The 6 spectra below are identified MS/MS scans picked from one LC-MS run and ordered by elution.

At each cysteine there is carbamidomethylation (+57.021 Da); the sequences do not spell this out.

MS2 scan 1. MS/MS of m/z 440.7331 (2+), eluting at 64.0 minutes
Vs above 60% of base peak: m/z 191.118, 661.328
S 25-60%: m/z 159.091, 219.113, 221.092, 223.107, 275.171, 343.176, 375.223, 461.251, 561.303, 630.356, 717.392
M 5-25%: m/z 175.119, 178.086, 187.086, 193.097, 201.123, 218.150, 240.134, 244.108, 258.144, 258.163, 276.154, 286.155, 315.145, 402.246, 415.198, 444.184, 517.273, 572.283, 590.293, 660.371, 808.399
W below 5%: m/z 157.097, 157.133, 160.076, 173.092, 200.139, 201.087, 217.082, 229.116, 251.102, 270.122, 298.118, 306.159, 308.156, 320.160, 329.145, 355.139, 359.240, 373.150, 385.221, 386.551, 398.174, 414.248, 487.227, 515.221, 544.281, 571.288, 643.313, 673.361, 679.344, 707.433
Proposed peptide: YGVWVEK (prob. 99%)
Ions assigned: 159.091: W immonium, 193.097: a(2), 221.092: b(2), 258.144: y(2)-H2O, 276.154: y(2), 320.160: b(3), 343.176: internal-GVW, 375.223: y(3), 385.221: internal-VWV, 415.198: internal-WVE, 544.281: y(4)-NH3, 561.303: y(4), 660.371: y(5), 717.392: y(6)
Likely co-fragmented peptide: AFAEWGAK/2 at m/z 440.22, with 218.150: y(2), 219.113: b(2), 275.171: y(3), 461.251: y(4), 590.293: y(5), 661.328: y(6), 808.399: y(7)

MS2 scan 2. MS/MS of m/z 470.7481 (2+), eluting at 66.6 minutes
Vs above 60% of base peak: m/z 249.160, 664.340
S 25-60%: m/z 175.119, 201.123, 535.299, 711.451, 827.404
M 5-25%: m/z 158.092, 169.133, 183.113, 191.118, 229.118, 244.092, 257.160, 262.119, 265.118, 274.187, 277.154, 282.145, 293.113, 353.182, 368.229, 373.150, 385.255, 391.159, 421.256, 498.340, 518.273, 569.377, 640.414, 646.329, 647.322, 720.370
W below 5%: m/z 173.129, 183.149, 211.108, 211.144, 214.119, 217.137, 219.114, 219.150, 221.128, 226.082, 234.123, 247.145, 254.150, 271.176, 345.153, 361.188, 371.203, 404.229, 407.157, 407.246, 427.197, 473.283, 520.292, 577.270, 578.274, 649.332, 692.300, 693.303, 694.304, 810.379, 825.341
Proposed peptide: LYENFVR (prob. 99%)
Ions assigned: 158.092: y(1)-NH3, 175.119: y(1), 219.150: internal-FV-CO, 226.082: internal-EN-H2O, 234.123: internal-NF-CO, 244.092: internal-EN, 247.145: internal-FV, 249.160: a(2), 257.160: y(2)-NH3, 262.119: internal-NF, 265.118: internal-YE-CO, 274.187: y(2), 277.154: b(2), 293.113: internal-YE, 361.188: internal-NFV, 373.150: internal-ENF-H2O, 391.159: internal-ENF, 404.229: y(3)-NH3, 407.157: internal-YEN, 421.256: y(3), 518.273: y(4)-NH3, 535.299: y(4), 646.329: y(5)-H2O, 664.340: y(5), 810.379: y(6)-NH3, 827.404: y(6)

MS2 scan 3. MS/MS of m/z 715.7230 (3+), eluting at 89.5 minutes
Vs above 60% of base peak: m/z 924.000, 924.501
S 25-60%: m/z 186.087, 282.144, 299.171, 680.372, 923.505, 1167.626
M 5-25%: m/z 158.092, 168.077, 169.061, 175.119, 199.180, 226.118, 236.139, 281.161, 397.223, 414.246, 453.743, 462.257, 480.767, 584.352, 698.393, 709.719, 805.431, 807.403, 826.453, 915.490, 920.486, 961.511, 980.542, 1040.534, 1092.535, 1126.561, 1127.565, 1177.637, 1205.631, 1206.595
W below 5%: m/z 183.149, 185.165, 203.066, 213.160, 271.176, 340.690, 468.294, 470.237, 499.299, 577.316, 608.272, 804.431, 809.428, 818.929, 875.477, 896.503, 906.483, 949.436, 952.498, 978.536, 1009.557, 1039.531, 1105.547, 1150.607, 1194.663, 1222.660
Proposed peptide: QGLPLTRPDPFPQNGLPAAR (prob. 99%)
Ions assigned: 158.092: a(2), 168.077: b(2)-H2O, 169.061: b(2)-NH3, 175.119: y(1), 186.087: b(2), 226.118: internal-PQ, 271.176: a(3), 281.161: b(3)-H2O, 282.144: b(3)-NH3, 299.171: b(3), 397.223: y(4)-NH3, 414.246: y(4), 453.743: y(9)-NH3^2, 462.257: y(9)^2, 468.294: internal-PLTR, 470.237: internal-TRPD, 480.767: b(9)-H2O^2, 584.352: y(6), 680.372: internal-PLTRPD, 698.393: y(7), 709.719: precursor-H2O^3, 809.428: y(8)-NH3, 818.929: y(15)^2, 826.453: y(8), 875.477: y(16)^2, 906.483: y(9)-NH3, 915.490: y(17)-NH3^2, 923.505: y(9), 924.000: y(17)^2, 924.501: y(17)^2 13C, 961.511: b(9)-NH3, 978.536: b(9), 980.542: y(18)^2, 1150.607: y(11)-NH3, 1167.626: y(11), 1194.663: a(11), 1205.631: b(11)-NH3, 1222.660: b(11)

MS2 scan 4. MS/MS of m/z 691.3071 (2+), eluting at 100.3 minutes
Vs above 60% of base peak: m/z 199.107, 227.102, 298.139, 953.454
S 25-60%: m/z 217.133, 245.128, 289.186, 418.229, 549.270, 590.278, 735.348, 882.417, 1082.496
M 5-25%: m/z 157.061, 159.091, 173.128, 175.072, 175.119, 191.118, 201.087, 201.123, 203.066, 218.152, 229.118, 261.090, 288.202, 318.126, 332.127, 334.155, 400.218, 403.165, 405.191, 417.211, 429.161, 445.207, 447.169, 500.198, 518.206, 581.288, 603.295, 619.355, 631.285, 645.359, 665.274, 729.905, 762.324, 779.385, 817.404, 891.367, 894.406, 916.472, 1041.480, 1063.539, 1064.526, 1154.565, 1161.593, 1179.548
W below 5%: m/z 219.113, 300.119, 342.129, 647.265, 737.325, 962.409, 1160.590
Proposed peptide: SDPEAFWMEAAK (prob. 99%)
Ions assigned: 159.091: W immonium, 175.072: a(2), 199.107: internal-PE-CO, 201.087: internal-EA, 201.123: y(2)-NH3, 203.066: b(2), 218.152: y(2), 227.102: internal-PE, 261.090: internal-ME, 289.186: y(3), 298.139: internal-PEA, 300.119: b(3), 318.126: internal-WM, 332.127: internal-MEA, 334.155: internal-FW, 342.129: internal-DPE, 400.218: y(4)-H2O, 403.165: internal-MEAA, 405.191: internal-AFW, 418.229: y(4), 429.161: b(4), 445.207: internal-PEAF, 447.169: internal-WME, 500.198: b(5), 518.206: internal-WMEA, 549.270: y(5), 590.278: y(10)^2, 631.285: internal-PEAFW, 647.265: b(6), 735.348: y(6), 762.324: internal-PEAFWM, 882.417: y(7), 953.454: y(8), 1082.496: y(9), 1179.548: y(10)
Likely co-fragmented peptide: FAPFVGDEVELR/2 at m/z 689.85, with 175.119: y(1), 219.113: b(2), 288.202: y(2), 645.359: y(5), 817.404: y(7), 916.472: y(8), 1063.539: y(9), 1160.590: y(10)

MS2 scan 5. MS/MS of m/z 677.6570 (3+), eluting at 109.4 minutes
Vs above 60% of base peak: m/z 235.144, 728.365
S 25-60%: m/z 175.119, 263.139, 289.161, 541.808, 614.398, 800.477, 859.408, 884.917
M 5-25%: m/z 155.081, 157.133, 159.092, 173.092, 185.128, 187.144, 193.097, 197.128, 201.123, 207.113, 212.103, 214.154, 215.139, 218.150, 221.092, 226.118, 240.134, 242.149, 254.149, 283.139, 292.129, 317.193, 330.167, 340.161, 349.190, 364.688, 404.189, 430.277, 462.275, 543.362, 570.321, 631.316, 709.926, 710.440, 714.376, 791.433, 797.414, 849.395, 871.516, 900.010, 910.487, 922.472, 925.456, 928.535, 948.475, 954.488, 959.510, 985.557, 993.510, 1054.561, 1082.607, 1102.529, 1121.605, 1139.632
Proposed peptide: VYAGMSDADKAMISELMAK (prob. 99%)
Ions assigned: 201.123: y(2)-NH3, 218.150: y(2), 235.144: a(2), 263.139: b(2), 292.129: internal-YAG, 330.167: internal-ISE, 349.190: y(3), 462.275: y(4), 791.433: y(7), 849.395: y(16)^2, 884.917: y(17)^2, 922.472: y(8), 993.510: y(9), 1121.605: y(10)
Likely co-fragmented peptide: TAGGALSGVTIGSVMPNLDGGR/3 at m/z 677.35, with 173.092: b(2), 175.119: y(1), 289.161: y(3), 404.189: y(4), 631.316: y(6), 714.376: b(9), 728.365: y(7), 859.408: y(8), 1102.529: y(11)

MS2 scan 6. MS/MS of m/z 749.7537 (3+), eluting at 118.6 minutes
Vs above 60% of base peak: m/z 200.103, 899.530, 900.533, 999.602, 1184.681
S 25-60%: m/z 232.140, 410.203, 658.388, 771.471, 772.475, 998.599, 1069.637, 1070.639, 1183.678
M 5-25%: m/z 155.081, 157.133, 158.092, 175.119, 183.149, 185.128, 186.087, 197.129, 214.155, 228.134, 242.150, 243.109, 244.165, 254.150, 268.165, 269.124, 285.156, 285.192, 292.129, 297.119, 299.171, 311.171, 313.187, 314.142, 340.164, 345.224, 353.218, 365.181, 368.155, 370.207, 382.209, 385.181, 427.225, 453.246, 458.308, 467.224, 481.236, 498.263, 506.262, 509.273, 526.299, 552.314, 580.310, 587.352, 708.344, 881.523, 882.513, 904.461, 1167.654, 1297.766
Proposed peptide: GQGALVYQPLSTGITYQLIPK (prob. 90%)
Ions assigned: 158.092: a(2), 186.087: b(2), 243.109: b(3), 244.165: y(2), 297.119: b(4)-NH3, 314.142: b(4), 410.203: b(5)-NH3, 427.225: b(5), 509.273: b(6)-NH3, 526.299: b(6), 658.388: y(12)-H2O^2
Likely co-fragmented peptide: GAALNAVQIAELLGR/2 at m/z 748.43, with 175.119: y(1), 200.103: b(3), 232.140: y(2), 313.187: b(4), 345.224: y(3), 458.308: y(4), 498.263: b(6), 587.352: y(5), 771.471: y(7), 899.530: y(8), 998.599: y(9), 1069.637: y(10), 1183.678: y(11)

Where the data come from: The study covers Alteromonas macleodii and Ruegeria pomeroyi DSS-3. The sample: strain: DSS-3; material: cells; medium: glucose + acetate. The protease here was trypsin. The measurements were made on Orbitrap Fusion.